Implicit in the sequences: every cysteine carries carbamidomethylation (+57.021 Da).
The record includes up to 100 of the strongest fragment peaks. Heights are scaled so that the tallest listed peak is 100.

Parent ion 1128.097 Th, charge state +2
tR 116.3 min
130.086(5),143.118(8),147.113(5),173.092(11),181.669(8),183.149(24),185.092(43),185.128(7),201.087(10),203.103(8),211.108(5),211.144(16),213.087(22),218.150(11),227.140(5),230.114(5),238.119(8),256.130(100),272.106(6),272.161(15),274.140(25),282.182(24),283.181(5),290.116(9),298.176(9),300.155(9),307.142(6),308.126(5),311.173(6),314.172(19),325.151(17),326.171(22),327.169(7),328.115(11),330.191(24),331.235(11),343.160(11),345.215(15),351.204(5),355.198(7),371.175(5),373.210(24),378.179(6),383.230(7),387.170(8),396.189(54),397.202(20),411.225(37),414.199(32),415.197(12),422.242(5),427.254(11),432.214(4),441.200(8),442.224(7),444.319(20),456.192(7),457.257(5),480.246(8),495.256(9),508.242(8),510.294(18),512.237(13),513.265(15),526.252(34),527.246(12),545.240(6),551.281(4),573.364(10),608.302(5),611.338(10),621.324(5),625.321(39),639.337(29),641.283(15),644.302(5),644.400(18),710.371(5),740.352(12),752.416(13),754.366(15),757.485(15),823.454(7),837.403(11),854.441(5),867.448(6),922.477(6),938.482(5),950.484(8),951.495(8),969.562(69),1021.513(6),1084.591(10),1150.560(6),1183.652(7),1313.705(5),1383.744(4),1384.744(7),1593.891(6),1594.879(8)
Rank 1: TTAVMSAPLAEVDPDIAELLAK
Certainty: almost certain
Competing matches: -
Modified residues: none; Intensity explained: 54%; Bonds covered: 15 of 21; From protein: Serine hydroxymethyltransferase 1 (glyA1, P9WGI9); Position in protein: 9-30; Organism: Mycobacterium tuberculosis; Precursor neutral mass: 2254.179 Da
Assignments: 147.11 y1; 218.15 y2; 331.24 y3; 444.32 y4; 573.36 y5; 644.40 y6; 757.49 y7; 969.56 y9; 1084.59 y10; 1183.65 y11; 1383.74 y13; 1593.89 y15; 203.10 b2; 274.14 b3; 373.21 b4; 130.09 y1-NH3; 185.09 b2-H2O; 256.13 b3-H2O; 355.20 b4-H2O; 644.30 b7-H2O; 854.44 b9-H2O; 345.22 a4; 272.11 internal MSA-H2O; 272.16 internal TAV; 282.18 internal APL; 290.12 internal MSA; 300.16 internal AEV; 314.17 internal LAE; 326.17 internal PDI; 328.12 internal DPD; 387.17 internal MSAP; 411.23 internal PLAE; 427.25 internal IAEL; 441.20 internal EVDP; 510.29 internal PLAEV; 526.25 internal PDIAE; 625.32 internal PLAEVD; 639.34 internal PDIAEL; 1384.74 y13 isotope

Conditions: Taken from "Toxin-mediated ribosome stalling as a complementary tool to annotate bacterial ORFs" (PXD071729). Sample: Mycobacterium tuberculosis H37Rv. The proteins underwent trypsin digestion. Source instrument: Orbitrap Eclipse.